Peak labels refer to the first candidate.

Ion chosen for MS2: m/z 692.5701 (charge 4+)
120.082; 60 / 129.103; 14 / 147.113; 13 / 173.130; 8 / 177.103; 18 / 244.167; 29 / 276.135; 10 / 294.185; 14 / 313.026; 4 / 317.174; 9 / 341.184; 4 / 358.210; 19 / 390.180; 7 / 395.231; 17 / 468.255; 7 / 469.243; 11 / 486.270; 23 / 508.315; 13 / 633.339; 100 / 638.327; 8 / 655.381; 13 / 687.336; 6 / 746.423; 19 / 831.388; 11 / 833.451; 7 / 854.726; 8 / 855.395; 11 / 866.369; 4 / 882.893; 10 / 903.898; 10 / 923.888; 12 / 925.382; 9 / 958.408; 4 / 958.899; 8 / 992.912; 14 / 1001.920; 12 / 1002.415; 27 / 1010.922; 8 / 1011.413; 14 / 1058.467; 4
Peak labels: y1 +K (147.113) | y2 +P (244.167) | y3 +N (358.210) | y4 +Q (486.270) | y5 +F (633.339) | y5^2+ (317.174) | y6 +I (746.423) | y7 +S (833.451) | y15^2+ (831.388) | b2 +FQ (276.135) | y1-H2O (129.103) | y3-NH3 (341.184) | y4-NH3 (469.243) | internal-FQN (390.180) | Imm-F (120.082)
Best match: FQEEVLAKC[Carbamidomethyl]SMDHGVDSSIFQNPK as its M+1 isotope
Confidence in the match: strong, 85%
Backbone bonds with an ion: 9 of 23
Organism: Homo sapiens
Stretches of unproven order: F1-Q2, E3-C9, S10-S17

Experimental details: The analysed material came from Homo sapiens. The peptides result from digestion with trypsin. Note that fragmentation was by HCD.